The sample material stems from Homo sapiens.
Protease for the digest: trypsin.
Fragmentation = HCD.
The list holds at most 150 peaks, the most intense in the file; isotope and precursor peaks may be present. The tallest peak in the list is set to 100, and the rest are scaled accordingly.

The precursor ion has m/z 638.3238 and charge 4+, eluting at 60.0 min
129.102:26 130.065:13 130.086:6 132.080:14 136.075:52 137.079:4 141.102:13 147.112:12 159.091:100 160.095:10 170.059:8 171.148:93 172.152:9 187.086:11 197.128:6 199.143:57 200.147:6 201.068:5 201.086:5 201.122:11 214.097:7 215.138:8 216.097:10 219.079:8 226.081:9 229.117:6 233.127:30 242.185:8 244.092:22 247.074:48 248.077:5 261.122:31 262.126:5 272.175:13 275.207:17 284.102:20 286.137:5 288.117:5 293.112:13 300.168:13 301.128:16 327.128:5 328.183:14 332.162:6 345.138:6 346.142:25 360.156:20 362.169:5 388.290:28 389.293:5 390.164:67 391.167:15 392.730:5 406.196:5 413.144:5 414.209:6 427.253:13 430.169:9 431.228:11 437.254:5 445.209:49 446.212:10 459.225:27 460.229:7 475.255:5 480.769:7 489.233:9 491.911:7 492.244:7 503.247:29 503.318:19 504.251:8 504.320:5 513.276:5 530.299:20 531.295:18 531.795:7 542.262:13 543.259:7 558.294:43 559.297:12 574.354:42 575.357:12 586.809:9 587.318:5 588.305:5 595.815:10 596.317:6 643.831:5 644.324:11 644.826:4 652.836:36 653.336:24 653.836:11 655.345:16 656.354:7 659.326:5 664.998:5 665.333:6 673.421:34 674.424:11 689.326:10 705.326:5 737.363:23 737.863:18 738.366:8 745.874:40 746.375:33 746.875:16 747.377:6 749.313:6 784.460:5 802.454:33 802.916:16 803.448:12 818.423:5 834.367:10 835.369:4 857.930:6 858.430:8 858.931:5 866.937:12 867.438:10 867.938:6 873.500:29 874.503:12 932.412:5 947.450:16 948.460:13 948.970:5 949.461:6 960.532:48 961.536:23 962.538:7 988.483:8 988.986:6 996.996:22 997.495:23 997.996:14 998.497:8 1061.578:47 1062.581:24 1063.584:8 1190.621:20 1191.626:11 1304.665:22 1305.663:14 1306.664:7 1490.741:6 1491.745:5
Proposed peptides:
  VVMDIPYELWNETSAEVADLKK (prob. 0.99)
Molecular formula: C115H180N26O37S; Error: -2.4 ppm; Intensity explained: 86%; Source protein: Protein canopy homolog 3 (CNPY3, Q9BT09); Residues: 143-164; Species: Homo sapiens; Observed mass: 2549.266 Da; Order not shown by the fragments: M3-D4, A15-E16
Fragment ions: y1 +K at 147.112, y2 +K at 275.207, y3 +L at 388.290, y4 +D at 503.318, y5 +A at 574.354, y6 +V at 673.421, y8 +AE at 873.500, y8(2+) at 437.254, y9 +S at 960.532, y9(2+) at 480.769, y10 +T at 1061.578, y10(2+) at 531.295, y11 +E at 1190.621, y11(2+) at 595.815, y12 +N at 1304.665, y12(2+) at 652.836, y13 +W at 1490.741, y13(2+) at 745.874, y15(2+) +EL at 866.937, y17(2+) +PY at 996.996, y17(3+) at 664.998, b2 +VV at 199.143, b4 +MD at 445.209, b5 +I at 558.294, b6 +P at 655.345, b8 +YE at 947.450, y1-H2O at 129.102, y1-NH3 at 130.086, y7-H2O at 784.460, y7-H2O(2+) at 392.730, y11-H2O(2+) at 586.809, y12-H2O(2+) at 643.831, y12-NH3(2+) at 644.324, y13-NH3(2+) at 737.363, y15-H2O(2+) at 857.930, y15-NH3(2+) at 858.430, y17-NH3(2+) at 988.483, a2 at 171.148, a5 at 530.299, internal-AE at 201.086, internal-DI-CO at 201.122, internal-NE-CO at 216.097, internal-MD-CO at 219.079, internal-NE-H2O at 226.081, internal-DI at 229.117, internal-PY-CO at 233.127, internal-LK at 242.185, internal-NE at 244.092, internal-MD at 247.074, internal-PY at 261.122, internal-LW-CO at 272.175, internal-VAD at 286.137, internal-SAE at 288.117, internal-YE at 293.112, internal-LW at 300.168, internal-WN at 301.128, internal-NET-H2O at 327.128, internal-NET at 345.138, internal-VMD at 346.142, internal-MDI at 360.156, internal-PYE at 390.164, internal-YEL at 406.196, internal-LWN at 414.209, internal-WNE at 430.169, internal-VMDI at 459.225, internal-DIPY at 489.233, internal-IPYE at 503.247, internal-PYELW at 689.326, imm Y at 136.075, imm W at 159.091, imm Y 13C at 137.079, imm W 13C at 160.095, a2 13C at 172.152, b2 13C at 200.147, internal-MD 13C at 248.077, internal-PY 13C at 262.126, y3 13C at 389.293, internal-PYE 13C at 391.167, b4 13C at 446.212, internal-VMDI 13C at 460.229, internal-IPYE 13C at 504.251, y4 13C at 504.320, y10(2+) 13C at 531.795, b5 13C at 559.297, y5 13C at 575.357, y11(2+) 13C at 596.317, y12-NH3(2+) 13C at 644.826, y12(2+) 13C at 653.336, y12(2+) 13C2 at 653.836, b6 13C at 656.354, y17(3+) 13C at 665.333, y6 13C at 674.424, y13-NH3(2+) 13C at 737.863, y13-NH3(2+) 13C2 at 738.366, y13(2+) 13C at 746.375, y13(2+) 13C2 at 746.875, y13(2+) 13C3 at 747.377, y15-NH3(2+) 13C at 858.931, y15(2+) 13C at 867.438, y15(2+) 13C2 at 867.938, y8 13C at 874.503, b8 13C at 948.460, b8 13C2 at 949.461, y9 13C at 961.536, y9 13C2 at 962.538, y17-NH3(2+) 13C at 988.986, y17(2+) 13C at 997.495, y17(2+) 13C2 at 997.996, y17(2+) 13C3 at 998.497, y10 13C at 1062.581, y10 13C2 at 1063.584, y11 13C at 1191.626, y12 13C at 1305.663, y12 13C2 at 1306.664, y13 13C at 1491.745